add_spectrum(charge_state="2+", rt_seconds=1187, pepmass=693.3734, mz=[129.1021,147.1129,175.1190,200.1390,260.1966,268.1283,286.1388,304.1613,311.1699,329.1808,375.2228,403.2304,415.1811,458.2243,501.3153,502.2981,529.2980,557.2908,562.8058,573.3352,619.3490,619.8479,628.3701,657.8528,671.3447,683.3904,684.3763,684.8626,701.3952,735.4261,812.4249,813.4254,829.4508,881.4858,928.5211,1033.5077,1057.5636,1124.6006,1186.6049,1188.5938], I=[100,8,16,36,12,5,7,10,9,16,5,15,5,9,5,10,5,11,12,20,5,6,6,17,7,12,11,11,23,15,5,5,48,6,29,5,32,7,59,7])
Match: AKEEVQQAVVER - almost certain
Precursor error: +0.9 ppm; Explained intensity: 61%; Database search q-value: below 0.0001; Species: Nasonia vitripennis; Residues whose order the peaks leave open: none
Peaks accounted for:
mz,ion
175.1190,y1
200.1390,b2
304.1613,y2
311.1699,b3-H2O
329.1808,b3
403.2304,y3
458.2243,b4
502.2981,y4
529.2980,a5
557.2908,b5
573.3352,y5
657.8528,y11++
684.8626,prec-NH3++
701.3952,y6
812.4249,y7-NH3
813.4254,y7-NH3 iso1
829.4508,y7
928.5211,y8
1057.5636,y9
1186.6049,y10
Probable second peptide in the scan: LRSQGEPIKDLK [z=2] - y1 147.1129, y2 260.1966, y3 375.2228, b6 671.3447, b8 881.4858, b10 1124.6006

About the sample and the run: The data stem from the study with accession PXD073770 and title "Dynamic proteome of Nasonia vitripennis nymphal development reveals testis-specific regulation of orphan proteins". Origin (species): Nasonia vitripennis. Digestion protease: trypsin. MS used: Q Exactive HF.